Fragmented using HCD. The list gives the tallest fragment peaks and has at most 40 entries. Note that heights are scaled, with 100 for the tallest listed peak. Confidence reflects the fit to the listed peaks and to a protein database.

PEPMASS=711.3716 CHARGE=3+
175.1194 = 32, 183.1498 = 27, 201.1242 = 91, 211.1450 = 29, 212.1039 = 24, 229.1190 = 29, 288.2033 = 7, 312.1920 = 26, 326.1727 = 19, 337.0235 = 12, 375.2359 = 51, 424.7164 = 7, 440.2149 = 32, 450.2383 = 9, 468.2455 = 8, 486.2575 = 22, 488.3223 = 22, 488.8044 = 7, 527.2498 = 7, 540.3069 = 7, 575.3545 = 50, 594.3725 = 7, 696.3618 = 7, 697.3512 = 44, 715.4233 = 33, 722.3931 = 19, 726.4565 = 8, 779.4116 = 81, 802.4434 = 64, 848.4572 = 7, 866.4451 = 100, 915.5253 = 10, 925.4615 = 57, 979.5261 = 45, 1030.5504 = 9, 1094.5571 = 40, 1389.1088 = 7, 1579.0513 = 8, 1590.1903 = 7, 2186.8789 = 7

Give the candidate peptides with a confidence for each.
DLPLTSSPNLDLSGM[+15.9949]SISIR (prob. 99%)

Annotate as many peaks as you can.
| m/z | ion |
|---|---|
| 175.1194 | y1 |
| 183.1498 | LP-CO internal |
| 201.1242 | a2 |
| 211.1450 | LP internal |
| 212.1039 | PN internal |
| 229.1190 | b2 |
| 288.2033 | y2 |
| 312.1920 | PLT internal |
| 326.1727 | b3 |
| 375.2359 | y3 |
| 424.7164 | y8-H2O^2 |
| 440.2149 | PNLD internal |
| 486.2575 | PLTSS internal |
| 488.3223 | y4 |
| 540.3069 | b5 |
| 575.3545 | y5 |
| 696.3618 | b7-H2O |
| 722.3931 | y6 |
| 779.4116 | y7 |
| 802.4434 | y8-CH4SO |
| 866.4451 | y8 |
| 915.5253 | y9-CH4SO |
| 925.4615 | b9 |
| 979.5261 | y9 |
| 1094.5571 | y10 |

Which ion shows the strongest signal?
m/z 866.4451 = y8; the last 8 residues (SGMSISIR), charge 1+.

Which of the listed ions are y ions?
y1, y2, y3, y4, y5, y6, y7, y8, y9 and y10.

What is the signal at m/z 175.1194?
The identity of the m/z 175.1194 peak is y1: the last residue (R), charge 1+.

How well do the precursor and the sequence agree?
Calculated m/z: 711.3683; error: +4.6 ppm.